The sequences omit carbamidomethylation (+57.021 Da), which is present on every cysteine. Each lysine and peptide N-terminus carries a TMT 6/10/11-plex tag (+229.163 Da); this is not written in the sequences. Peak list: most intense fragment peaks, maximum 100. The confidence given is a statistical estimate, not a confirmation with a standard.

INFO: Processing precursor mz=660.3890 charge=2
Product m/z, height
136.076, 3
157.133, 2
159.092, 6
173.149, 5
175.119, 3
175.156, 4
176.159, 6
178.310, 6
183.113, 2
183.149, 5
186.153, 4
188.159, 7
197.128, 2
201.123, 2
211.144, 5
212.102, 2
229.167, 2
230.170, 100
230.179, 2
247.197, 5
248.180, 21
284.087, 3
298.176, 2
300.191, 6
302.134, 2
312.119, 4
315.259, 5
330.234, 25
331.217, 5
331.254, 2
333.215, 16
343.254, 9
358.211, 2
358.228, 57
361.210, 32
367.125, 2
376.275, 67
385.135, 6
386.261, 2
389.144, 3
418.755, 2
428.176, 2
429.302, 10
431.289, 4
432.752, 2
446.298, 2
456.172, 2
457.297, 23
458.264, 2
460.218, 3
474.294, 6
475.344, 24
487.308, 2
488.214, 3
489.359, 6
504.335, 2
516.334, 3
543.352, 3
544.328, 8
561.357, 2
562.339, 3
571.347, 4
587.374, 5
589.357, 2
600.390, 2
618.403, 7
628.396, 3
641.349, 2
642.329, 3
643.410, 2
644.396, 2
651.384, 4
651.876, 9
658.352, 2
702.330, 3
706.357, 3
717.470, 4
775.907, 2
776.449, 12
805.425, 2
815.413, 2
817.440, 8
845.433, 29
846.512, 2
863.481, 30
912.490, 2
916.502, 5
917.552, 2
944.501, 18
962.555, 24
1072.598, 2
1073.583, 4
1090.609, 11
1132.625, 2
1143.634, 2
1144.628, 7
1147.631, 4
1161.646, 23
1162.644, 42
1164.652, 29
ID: QVSDWVK (confidence 90%)
PTMs: only the fixed ones | Chemical formula: C55[13C]8H100N12[15N]2O16 | Calculated monoisotopic mass: 1318.7651 Da | Precursor error: -1.2 ppm | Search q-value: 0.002 | Protein match: Unconventional myosin-VIIb (Myo7b, Q99MZ6) | Organism: Mus musculus | Residues the ladder does not order: D4-W5
Assignments: immonium W (159.092), tag ion (230.170), internal-VSD (302.134), a1 (330.234), b1 (358.228), y1 (376.275), internal-SDW (389.144), a2 (429.302), b2 (457.297), y2 (475.344), internal-VSDW (488.214), a3 (516.334), b3 (544.328), b4-H2O (641.349), b4-NH3 (642.329), y3-H2O (643.410), y3-NH3 (644.396), precursor-H2O^2 (651.384), precursor-NH3^2 (651.876), y4 (776.449), a5 (817.440), b5 (845.433), y5 (863.481), a6 (916.502), b6 (944.501), y6 (962.555)

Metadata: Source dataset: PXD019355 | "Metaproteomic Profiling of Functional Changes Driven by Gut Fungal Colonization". The sample analysed here came from Mus musculus. Sample details: material: jejunal tissue. The digest was prepared with trypsin. Spectra were acquired by HCD fragmentation; the instrument was Orbitrap Fusion Lumos.